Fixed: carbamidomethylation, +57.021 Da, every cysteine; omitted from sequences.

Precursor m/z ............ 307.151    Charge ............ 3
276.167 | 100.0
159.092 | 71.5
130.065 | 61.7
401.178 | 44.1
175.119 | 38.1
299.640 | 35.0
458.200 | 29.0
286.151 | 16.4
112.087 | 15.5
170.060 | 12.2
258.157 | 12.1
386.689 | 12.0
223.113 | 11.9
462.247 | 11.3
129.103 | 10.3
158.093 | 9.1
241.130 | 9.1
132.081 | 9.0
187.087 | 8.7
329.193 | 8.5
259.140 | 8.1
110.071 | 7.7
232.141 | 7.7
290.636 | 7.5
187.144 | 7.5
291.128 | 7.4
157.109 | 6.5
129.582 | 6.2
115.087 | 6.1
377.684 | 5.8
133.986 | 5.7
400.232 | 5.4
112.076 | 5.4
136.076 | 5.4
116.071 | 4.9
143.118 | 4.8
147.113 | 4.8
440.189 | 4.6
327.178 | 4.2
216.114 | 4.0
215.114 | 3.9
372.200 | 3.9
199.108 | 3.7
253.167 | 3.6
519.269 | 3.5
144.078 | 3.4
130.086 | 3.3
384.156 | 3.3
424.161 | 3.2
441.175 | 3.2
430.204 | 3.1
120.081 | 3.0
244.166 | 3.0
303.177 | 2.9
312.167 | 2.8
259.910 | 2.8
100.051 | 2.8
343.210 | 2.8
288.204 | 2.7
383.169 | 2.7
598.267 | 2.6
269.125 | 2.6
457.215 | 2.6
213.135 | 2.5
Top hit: REDGWTR
Estimated probability: 0.99
Elemental formula: C38H58N14O13; Matched intensity: 56%; Bonds covered: 5 of 6; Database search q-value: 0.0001; Stretches of unproven order: R1-E2
Peak identities: 175.119 y1 +R | 276.167 y2 +T | 462.247 y3 +W | 519.269 y4 +G | 286.151 b2 +RE | 401.178 b3 +D | 458.200 b4 +G | 157.109 y1-H2O | 158.093 y1-NH3 | 259.140 y2-NH3 | 129.582 y2-H2O^2 | 223.113 y3-NH3^2 | 269.125 b2-NH3 | 383.169 b3-H2O | 440.189 b4-H2O | 441.175 b4-NH3 | 258.157 a2 | 430.204 a4 | 112.087 R-NH3 immonium | 159.092 W immonium

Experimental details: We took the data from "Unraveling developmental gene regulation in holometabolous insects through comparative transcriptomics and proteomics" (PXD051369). The sample was taken from Bombyx mori. Conditions of this sample: material: whole animal; time: egg, freshly laid (white); stage: egg. Protease for the digest: trypsin. MS/MS on Orbitrap Exploris 480, fragmentation by HCD.